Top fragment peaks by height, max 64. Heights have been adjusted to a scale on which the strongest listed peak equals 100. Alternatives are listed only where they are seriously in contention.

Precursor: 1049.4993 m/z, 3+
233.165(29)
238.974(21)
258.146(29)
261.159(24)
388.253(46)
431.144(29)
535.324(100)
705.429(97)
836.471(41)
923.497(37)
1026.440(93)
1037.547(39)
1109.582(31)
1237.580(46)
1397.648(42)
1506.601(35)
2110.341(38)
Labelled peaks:
ion	m/z
y3 +LQK	388.25
y4 +F	535.32
y6 +GL	705.43
y7 +M	836.47
y8 +S	923.50
y9 +N	1037.55
y12 +EC[Carbamidomethyl]A	1397.65
b2 +LF	261.16
b9	1026.44
y2-NH3	258.15
a2	233.17
Candidate: LFSASEFEDPIVGEDIEC[Carbamidomethyl]ANSMGLFLQK
Reliability: 90%
Modified residues: carbamidomethylation on C18 | Elemental formula: C139H212N32O47S2 | Calculated monoisotopic mass: 3145.4624 Da | Matched intensity: 74% | Bond coverage: 9 of 27 | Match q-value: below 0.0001 | Stretches of unproven order: L1-F2, S3-D9, P10-I16, E17-A19, G23-L24, L26-K28

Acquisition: In terms of species, the sample is from Mus musculus. The sample: strain: LLCsr; tumor type: lung cancer; extract: membrane-enriched fraction. Proteolysis: trypsin. Instrument = Q Exactive; fragmentation = HCD.